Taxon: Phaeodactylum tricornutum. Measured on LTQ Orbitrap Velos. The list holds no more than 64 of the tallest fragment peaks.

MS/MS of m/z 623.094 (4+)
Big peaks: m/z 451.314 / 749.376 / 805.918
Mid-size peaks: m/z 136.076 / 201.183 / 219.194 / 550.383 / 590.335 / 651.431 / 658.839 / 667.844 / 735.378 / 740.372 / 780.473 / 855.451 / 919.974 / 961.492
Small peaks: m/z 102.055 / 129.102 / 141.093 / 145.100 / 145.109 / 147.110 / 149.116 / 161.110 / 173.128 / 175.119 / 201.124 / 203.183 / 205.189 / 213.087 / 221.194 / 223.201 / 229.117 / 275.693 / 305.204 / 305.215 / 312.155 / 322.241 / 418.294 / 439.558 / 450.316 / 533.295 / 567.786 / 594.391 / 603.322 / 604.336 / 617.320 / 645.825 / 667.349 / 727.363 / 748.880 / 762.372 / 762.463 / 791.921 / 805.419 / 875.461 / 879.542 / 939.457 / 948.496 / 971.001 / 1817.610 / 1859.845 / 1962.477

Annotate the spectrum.
102.055 imm. E
136.076 imm. Y
173.128 internal VT-CO
201.124 internal VT
229.117 internal VE
275.693 y2++
305.215 tag ion
418.294 b1
451.314 y1
550.383 y2
567.786 b7++
617.320 b8++
651.431 y3
658.839 b9-H2O++
667.844 b9++
740.372 b10-H2O++
762.463 y4-H2O
780.473 y4
805.918 b11++
855.451 b12++
879.542 y5
919.974 b13++
961.492 b14-H2O++

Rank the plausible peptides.
(itraq8)-IDESDRNVTYLVETVK(itraq8)
Confidence: 0.99